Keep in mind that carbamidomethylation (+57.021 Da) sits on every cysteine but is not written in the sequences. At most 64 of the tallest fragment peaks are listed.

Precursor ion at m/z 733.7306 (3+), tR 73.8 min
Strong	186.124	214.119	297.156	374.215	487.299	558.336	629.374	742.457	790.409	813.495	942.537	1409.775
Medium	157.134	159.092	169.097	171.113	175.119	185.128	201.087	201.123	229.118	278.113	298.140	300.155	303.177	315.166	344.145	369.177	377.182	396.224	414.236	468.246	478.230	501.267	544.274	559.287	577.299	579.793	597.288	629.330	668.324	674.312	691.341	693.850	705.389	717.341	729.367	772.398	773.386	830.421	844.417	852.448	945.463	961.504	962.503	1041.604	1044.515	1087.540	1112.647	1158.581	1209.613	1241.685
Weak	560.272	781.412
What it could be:
#1 NVTVYNVPAEAVEALAALAQR: secure, 99%
Formula: C97H159N27O31
Theoretical neutral mass: 2198.1695 Da
Precursor error: +0.2 ppm
Matched intensity: 88%
Backbone bonds with an ion: 18 of 20
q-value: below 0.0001
Taxon: Cupriavidus necator
Fragment assignments: y1 = 175.119; y2 = 303.177; y3 = 374.215; y4 = 487.299; y5 = 558.336; y6 = 629.374; y7 = 742.457; y8 = 813.495; y9 = 942.537; y10 = 1041.604; y11 = 1112.647; y12 = 1241.685; y14 = 1409.775; y14^2 = 705.389; b2 = 214.119; b3 = 315.166; b4 = 414.236; b5 = 577.299; b6 = 691.341; b7 = 790.409; b10 = 1087.540; b11 = 1158.581; b3-H2O = 297.156; b3-NH3 = 298.140; b4-H2O = 396.224; b5-H2O = 559.287; b5-NH3 = 560.272; b6-NH3 = 674.312; b7-H2O = 772.398; b7-NH3 = 773.386; a2 = 186.124; int(AL-CO) = 157.134; int(PA) = 169.097; int(AV) = 171.113; int(AL) = 185.128; int(AE) = 201.087; int(VT) = 201.123; int(VE) = 229.118; int(YN) = 278.113; int(EAV) = 300.155; int(PAEA) = 369.177; int(VYN) = 377.182; int(PAEAV) = 468.246; int(TVYN) = 478.230; int(PAEAVE) = 597.288

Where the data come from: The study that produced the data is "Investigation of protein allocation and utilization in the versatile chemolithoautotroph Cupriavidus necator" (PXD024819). The sample was sourced from Cupriavidus necator H16. Sample conditions: strain: H16 (DSM 428); genome: GCA_000009285.2; material: whole cells; setting: chemostat steady state; medium: minimal medium, ammonium limitation (fructose carbon source); dilution rate: 0.25 per hour. Proteins were digested with trypsin. Setup: Q Exactive HF, HCD.